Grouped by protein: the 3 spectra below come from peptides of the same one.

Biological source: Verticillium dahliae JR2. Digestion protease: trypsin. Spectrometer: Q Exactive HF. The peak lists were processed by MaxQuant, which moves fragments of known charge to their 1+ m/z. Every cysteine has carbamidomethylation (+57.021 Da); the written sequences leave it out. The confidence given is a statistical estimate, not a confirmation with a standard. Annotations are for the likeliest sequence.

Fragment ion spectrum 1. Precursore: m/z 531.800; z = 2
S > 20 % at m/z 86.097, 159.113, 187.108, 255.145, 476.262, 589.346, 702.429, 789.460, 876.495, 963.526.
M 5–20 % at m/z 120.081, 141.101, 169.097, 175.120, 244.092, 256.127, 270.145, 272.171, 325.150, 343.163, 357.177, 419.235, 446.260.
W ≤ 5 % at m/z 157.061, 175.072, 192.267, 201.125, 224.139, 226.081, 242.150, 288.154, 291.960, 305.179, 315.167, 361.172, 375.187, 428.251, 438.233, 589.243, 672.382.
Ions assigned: 175.120 y1 +R, 272.171 y2 +P, 419.235 y3 +F, 476.262 y4 +G, 589.346 y5 +L, 702.429 y6 +I, 789.460 y7 +S, 876.495 y8 +S, 963.526 y9 +S, 187.108 b2 +VS, 361.172 b4 +SS, 255.145 y2-NH3, 169.097 b2-H2O, 256.127 b3-H2O, 343.163 b4-H2O, 159.113 a2, 157.061 internal SS-H2O, 175.072 internal SS, 201.125 internal SI, 270.145 internal SSI-H2O, 288.154 internal SSI, 375.187 internal SSSI, 86.097 L/I immonium, 120.081 F immonium
Sequence: VSSSILGFPR (confidence 99%)

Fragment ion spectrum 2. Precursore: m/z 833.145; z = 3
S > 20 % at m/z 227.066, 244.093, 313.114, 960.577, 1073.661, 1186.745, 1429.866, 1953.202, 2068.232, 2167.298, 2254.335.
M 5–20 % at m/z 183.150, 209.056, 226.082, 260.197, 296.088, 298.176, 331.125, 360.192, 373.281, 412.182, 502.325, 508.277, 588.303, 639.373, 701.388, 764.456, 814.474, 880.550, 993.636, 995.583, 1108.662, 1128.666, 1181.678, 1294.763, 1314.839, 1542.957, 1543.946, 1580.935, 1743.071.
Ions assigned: 260.197 y2 +LK, 373.281 y3 +L, 502.325 y4 +E, 764.456 y6 +YV, 960.577 y8 +PV, 1073.661 y9 +L, 1186.745 y10 +L, 1314.839 y11 +K, 1429.866 y12 +D, 1542.957 y13 +L, 1743.071 y15 +SL, 1953.202 y17 +PI, 2068.232 y18 +D, 2167.298 y19 +V, 2254.335 y20 +S, 244.093 b2 +DQ, 331.125 b3 +S, 226.082 b2-H2O, 227.066 b2-NH3, 313.114 b3-H2O, 412.182 b4-H2O, 298.176 internal PIS, 360.192 internal PVY, 588.303 internal PVYVE, 639.373 internal PISLLD, 701.388 internal PVYVEL
Sequence: DQSVDPISLLDKLLPVYVELLK (confidence 99%)

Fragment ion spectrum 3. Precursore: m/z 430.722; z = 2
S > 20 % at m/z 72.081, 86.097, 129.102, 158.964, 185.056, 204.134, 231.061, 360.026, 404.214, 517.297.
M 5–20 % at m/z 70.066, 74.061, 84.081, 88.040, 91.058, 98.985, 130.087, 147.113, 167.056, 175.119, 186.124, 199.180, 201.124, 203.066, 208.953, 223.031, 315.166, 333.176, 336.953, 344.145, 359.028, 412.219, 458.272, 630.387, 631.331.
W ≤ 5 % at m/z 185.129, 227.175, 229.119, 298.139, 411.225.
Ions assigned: 147.113 y1 +K, 204.134 y2 +G, 333.176 y3 +E, 404.214 y4 +A, 517.297 y5 +L, 630.387 y6 +L, 231.061 b2 +DD, 344.145 b3 +L, 129.102 y1-H2O, 130.087 y1-NH3, 186.124 y2-H2O, 315.166 y3-H2O, 88.040 a1, 203.066 a2, 185.129 internal LA, 199.180 internal LL-CO, 201.124 internal DL-CO, 227.175 internal LL, 229.119 internal DL, 84.081 K-NH3 immonium, 86.097 L/I immonium
Sequence: DDLLAEGK (confidence 99%)

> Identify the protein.
5-methyltetrahydropteroyltriglutamate--homocysteine S-methyltransferase (BJF96_g7492, A0A2J8FR33).

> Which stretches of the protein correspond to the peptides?
VSSSILGFPR (2-11), DDLLAEGK (33-40), DQSVDPISLLDKLLPVYVELLK (175-196).

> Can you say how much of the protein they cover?
40 of 770 residues (5%).